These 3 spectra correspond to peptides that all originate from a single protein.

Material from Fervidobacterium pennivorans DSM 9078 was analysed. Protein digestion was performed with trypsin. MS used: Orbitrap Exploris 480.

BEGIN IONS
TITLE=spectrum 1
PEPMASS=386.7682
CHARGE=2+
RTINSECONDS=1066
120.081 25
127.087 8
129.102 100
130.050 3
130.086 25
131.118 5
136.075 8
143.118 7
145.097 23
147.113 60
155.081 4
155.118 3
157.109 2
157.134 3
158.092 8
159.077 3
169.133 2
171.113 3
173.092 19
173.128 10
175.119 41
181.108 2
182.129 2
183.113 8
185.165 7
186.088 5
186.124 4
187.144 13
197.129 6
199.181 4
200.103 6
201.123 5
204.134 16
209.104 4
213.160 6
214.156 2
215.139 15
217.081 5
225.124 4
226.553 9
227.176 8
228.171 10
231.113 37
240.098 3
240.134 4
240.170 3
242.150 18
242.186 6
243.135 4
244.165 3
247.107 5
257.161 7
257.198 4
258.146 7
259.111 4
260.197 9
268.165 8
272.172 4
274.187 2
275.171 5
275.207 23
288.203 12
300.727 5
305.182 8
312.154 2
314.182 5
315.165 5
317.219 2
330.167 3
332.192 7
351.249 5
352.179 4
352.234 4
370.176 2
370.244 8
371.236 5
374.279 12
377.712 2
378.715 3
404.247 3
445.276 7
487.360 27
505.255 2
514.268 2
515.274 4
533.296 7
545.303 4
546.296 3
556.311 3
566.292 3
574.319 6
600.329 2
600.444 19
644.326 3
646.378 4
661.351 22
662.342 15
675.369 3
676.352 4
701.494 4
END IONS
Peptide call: ATILVKK, probability 0.99
Peak labels: y(1)-H2O at 129.102; y(1) at 147.113; y(4) at 487.360; y(1)-NH3 at 130.086; a(2) at 145.097; y(2) at 275.207; b(2) at 173.092; y(5) at 600.444; y(3) at 374.279; b(3)-H2O at 268.165; y(5)^2 at 300.727; y(6)^2 at 351.249; y(6) at 701.494; y(2)-H2O at 257.198; b(2)-H2O at 155.081
Likely also present: LSEIQGK [z=2] - b(2) at 201.123; y(2) at 204.134; b(3) at 330.167; y(3) at 332.192; y(4) at 445.276; y(5) at 574.319; y(6) at 661.351

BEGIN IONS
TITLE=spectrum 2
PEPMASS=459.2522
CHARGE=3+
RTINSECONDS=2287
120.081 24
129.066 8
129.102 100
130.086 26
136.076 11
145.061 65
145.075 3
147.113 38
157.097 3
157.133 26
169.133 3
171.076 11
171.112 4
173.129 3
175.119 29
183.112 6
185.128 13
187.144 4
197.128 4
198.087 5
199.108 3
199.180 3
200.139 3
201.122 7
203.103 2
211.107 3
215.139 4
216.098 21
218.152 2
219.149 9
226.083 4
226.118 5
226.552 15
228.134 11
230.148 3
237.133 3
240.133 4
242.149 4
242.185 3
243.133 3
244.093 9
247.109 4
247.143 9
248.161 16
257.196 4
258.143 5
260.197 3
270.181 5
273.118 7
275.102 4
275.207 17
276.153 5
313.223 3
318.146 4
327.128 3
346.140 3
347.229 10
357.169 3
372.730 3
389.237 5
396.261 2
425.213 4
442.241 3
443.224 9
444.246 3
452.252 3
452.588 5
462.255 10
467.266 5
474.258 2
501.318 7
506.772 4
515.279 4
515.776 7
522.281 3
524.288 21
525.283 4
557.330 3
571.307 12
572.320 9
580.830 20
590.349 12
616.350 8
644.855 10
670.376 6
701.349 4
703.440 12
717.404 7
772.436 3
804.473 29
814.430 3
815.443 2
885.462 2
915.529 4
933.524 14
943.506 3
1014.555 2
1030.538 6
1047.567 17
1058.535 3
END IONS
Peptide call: SGALNETIKDVTK, probability 0.99
Peak labels: y(1)-H2O at 129.102; b(2) at 145.061; y(1) at 147.113; y(7) at 804.473; internal-AL-CO at 157.133; y(1)-NH3 at 130.086; b(3) at 216.098; y(9)^2 at 524.288; y(10)^2 at 580.830; y(9) at 1047.567; y(2) at 248.161; y(8) at 933.524; internal-AL at 185.128; y(5) at 590.349; y(6) at 703.440; internal-LN at 228.134; y(12)^2 at 644.855; y(4) at 462.255; y(3) at 347.229; y(10)-NH3^2 at 572.320; b(5) at 443.224; internal-NE at 244.093; y(11)^2 at 616.350; internal-GA at 129.066; y(9)-NH3^2 at 515.776; internal-VT at 201.122; internal-VT-H2O at 183.112; y(9)-NH3 at 1030.538; b(3)-H2O at 198.087; y(8)^2 at 467.266; y(9)-H2O^2 at 515.279; internal-TI at 215.139; b(5)-H2O at 425.213; internal-NE-H2O at 226.083; internal-TI-H2O at 197.128; internal-TI-CO at 187.144; internal-GAL at 242.149; internal-LN-CO at 200.139; y(2)-H2O at 230.148; y(4)-H2O at 444.246; internal-IK at 242.185; internal-VT-CO at 173.129

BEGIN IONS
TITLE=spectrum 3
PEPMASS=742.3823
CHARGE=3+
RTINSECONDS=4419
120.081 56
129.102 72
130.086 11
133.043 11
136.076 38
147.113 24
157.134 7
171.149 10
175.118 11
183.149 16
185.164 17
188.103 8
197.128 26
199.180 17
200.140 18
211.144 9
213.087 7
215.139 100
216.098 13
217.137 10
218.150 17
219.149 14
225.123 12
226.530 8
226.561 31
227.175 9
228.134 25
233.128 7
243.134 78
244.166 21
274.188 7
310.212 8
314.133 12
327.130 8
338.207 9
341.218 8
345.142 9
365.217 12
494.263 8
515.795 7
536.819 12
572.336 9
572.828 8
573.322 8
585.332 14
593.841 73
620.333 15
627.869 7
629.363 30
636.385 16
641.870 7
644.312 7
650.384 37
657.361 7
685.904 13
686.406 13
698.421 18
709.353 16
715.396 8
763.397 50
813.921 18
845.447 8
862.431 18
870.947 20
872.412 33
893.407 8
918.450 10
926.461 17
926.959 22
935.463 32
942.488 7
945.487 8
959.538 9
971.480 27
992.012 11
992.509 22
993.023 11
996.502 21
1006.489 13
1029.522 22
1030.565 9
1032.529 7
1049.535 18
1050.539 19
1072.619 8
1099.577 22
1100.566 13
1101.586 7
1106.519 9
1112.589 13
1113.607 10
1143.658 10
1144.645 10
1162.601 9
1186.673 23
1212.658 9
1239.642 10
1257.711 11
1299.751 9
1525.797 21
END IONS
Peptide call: ELIENTPDTLKVYSQEFAK, probability 0.99
Peak labels: a(2) at 215.139; b(2) at 243.134; y(1)-H2O at 129.102; imm F at 120.081; y(13)^2 at 763.397; imm Y at 136.076; y(7) at 872.412; y(16)^2 at 935.463; y(8) at 971.480; y(1) at 147.113; y(16)-NH3^2 at 926.959; y(17)^2 M+1 at 992.509; y(9) at 1099.577; y(13) at 1525.797; y(15)^2 at 870.947; y(14)^2 at 813.921; y(2)-H2O at 200.140; y(15)-NH3^2 at 862.431; y(16)-H2O^2 at 926.461; y(2) at 218.150; y(6) at 709.353; y(3) at 365.217; b(2)-H2O at 225.123; internal-TPD at 314.133; y(17)^2 at 992.012; y(1)-NH3 at 130.086; internal-ENT at 345.142; y(10) at 1212.658; b(3)-H2O at 338.207; internal-ENT-H2O at 327.130; y(4) at 494.263; y(11)^2 at 657.361

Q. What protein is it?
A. Geranylgeranyl pyrophosphate synthase (Ferpe_0212, H9UA20).

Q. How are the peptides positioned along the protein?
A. ELIENTPDTLKVYSQEFAK (29-47), ATILVKK (268-274), SGALNETIKDVTK (311-323).

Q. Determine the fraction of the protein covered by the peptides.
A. 11% of the sequence (39 out of 360 residues).